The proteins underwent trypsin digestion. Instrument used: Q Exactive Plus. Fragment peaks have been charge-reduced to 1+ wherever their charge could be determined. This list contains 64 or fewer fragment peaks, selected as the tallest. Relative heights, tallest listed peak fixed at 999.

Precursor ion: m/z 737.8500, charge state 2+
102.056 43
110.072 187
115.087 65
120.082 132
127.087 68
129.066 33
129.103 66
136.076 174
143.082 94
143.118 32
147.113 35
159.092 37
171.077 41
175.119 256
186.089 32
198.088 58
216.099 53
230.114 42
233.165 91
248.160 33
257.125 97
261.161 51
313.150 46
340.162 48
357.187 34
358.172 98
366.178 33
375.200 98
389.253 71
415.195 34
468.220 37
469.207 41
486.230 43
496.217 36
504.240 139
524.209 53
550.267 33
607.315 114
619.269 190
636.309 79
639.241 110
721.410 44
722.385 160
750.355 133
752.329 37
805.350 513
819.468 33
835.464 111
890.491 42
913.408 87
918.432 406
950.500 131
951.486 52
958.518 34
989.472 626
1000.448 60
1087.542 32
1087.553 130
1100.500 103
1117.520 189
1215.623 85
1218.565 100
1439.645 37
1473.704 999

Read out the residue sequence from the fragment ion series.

Precursor: m/z 737.8500; charge: 2+; neutral mass: 1473.685 Da.

Series: y; read from: C-terminus; start: water plus a proton (19.018):
y1 175.119: +156.101 = R
y3 375.200: +200.081 = possibly A + E
y4 504.240: +129.040 = E
y5 619.269: +115.029 = D
y6 805.350: +186.081 = W
y7 918.432: +113.082 = L/I
y8 989.472: +71.040 = A
y9 1117.520: +128.048 = Q
y10 1218.565: +101.045 = T
Final y -> MH+: 256.13 = possibly Q + Q

Reading the b ions from the N-terminus, with a proton (1.007) as the start:
b2 143.082: +142.075 = possibly A + A
b3 257.125: +114.043 = N
b4 358.172: +101.047 = T
b5 486.230: +128.058 = Q
b 1100.500: +614.270 = a stretch of undetermined residues
Taking water and the last b ion from MH+ leaves 356.18 = a stretch of undetermined residues

These steps get as far as [142.075 Da]NTQALWDE[200.081 Da]R, leaving the gaps open. L is written for L/I.

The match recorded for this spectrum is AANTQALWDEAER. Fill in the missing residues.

142.075 = AA (calculated 142.074)
200.081 = AE (calculated 200.080)
Peptide mass: 1473.685 Da (calculated).

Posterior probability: 99%
Labelled peaks:
102.056  imm(E)
115.087  a2
143.082  b2
159.092  imm(W)
175.119  y1
186.089  internal-AN
198.088  internal-NT-H2O
216.099  internal-NT
230.114  internal-TQ
257.125  b3
340.162  b4-H2O
357.187  y3-H2O
358.172  b4
375.200  y3
415.195  internal-LWD
468.220  b5-H2O
469.207  b5-NH3
486.230  b5
504.240  y4
550.267  y9-H2O++
619.269  y5
805.350  y6
918.432  y7
989.472  y8
1100.500  b10
1117.520  y9
1218.565  y10